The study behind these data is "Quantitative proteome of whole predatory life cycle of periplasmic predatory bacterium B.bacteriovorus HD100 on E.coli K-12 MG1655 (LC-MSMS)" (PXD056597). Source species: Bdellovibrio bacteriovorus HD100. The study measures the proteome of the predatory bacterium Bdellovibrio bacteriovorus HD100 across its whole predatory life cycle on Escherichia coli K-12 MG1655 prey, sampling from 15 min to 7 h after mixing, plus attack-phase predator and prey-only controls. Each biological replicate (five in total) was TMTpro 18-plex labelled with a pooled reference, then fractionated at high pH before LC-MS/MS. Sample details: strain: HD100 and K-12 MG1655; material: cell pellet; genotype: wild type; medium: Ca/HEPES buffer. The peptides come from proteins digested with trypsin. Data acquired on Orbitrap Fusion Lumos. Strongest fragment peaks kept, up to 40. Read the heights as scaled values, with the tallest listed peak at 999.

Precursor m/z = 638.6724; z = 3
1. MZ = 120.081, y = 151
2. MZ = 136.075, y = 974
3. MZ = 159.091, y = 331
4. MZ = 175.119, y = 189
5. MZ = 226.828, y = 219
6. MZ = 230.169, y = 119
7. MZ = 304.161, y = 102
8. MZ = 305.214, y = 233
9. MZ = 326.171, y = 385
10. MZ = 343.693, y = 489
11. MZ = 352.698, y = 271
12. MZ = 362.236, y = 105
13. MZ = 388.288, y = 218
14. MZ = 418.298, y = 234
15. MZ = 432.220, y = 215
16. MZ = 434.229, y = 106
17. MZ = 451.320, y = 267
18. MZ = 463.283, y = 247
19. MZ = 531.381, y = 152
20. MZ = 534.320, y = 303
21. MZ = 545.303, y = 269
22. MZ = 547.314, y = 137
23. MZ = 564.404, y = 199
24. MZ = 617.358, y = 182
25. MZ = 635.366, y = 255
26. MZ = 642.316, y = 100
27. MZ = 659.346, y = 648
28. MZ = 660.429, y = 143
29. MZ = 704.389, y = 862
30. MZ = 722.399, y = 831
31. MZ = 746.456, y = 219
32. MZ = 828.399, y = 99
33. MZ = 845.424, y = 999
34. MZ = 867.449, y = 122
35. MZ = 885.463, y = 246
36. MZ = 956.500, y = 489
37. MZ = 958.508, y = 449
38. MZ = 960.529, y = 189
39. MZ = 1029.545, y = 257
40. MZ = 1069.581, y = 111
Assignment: (+304.21)-GTATSYAIWNLQER [very strong, 99%]
Elemental formula: C79[13C]7H133N21[15N]2O26; Calculated monoisotopic mass: 1912.9968 Da; Share of listed intensity explained: 71%; Bonds covered: 13 of 13; Source protein: Large ribosomal subunit assembly factor BipA (typA, Q6MRF0); Location: 495-508; Taxon: Bdellovibrio bacteriovorus; Neutral mass: 1912.995 Da; Order not shown by the fragments: none
Ions assigned:
1. MZ = 120.081, y = 151, id = unknown
2. MZ = 136.075, y = 974, id = imm Y
3. MZ = 159.091, y = 331, id = imm W
4. MZ = 175.119, y = 189, id = y(1)
5. MZ = 226.828, y = 219, id = unknown
6. MZ = 230.169, y = 119, id = unknown
7. MZ = 304.161, y = 102, id = y(2)
8. MZ = 305.214, y = 233, id = intact tag
9. MZ = 326.171, y = 385, id = unknown
10. MZ = 343.693, y = 489, id = unknown
11. MZ = 352.698, y = 271, id = unknown
12. MZ = 362.236, y = 105, id = b(1)
13. MZ = 388.288, y = 218, id = unknown
14. MZ = 418.298, y = 234, id = unknown
15. MZ = 432.220, y = 215, id = y(3)
16. MZ = 434.229, y = 106, id = unknown
17. MZ = 451.320, y = 267, id = unknown
18. MZ = 463.283, y = 247, id = b(2)
19. MZ = 531.381, y = 152, id = unknown
20. MZ = 534.320, y = 303, id = b(3)
21. MZ = 545.303, y = 269, id = y(4)
22. MZ = 547.314, y = 137, id = unknown
23. MZ = 564.404, y = 199, id = unknown
24. MZ = 617.358, y = 182, id = b(4)-H2O
25. MZ = 635.366, y = 255, id = b(4)
26. MZ = 642.316, y = 100, id = y(5)-NH3
27. MZ = 659.346, y = 648, id = y(5)
28. MZ = 660.429, y = 143, id = unknown
29. MZ = 704.389, y = 862, id = b(5)-H2O
30. MZ = 722.399, y = 831, id = b(5)
31. MZ = 746.456, y = 219, id = unknown
32. MZ = 828.399, y = 99, id = y(6)-NH3
33. MZ = 845.424, y = 999, id = y(6)
34. MZ = 867.449, y = 122, id = b(6)-H2O
35. MZ = 885.463, y = 246, id = b(6)
36. MZ = 956.500, y = 489, id = b(7)
37. MZ = 958.508, y = 449, id = y(7)
38. MZ = 960.529, y = 189, id = unknown
39. MZ = 1029.545, y = 257, id = y(8)
40. MZ = 1069.581, y = 111, id = b(8)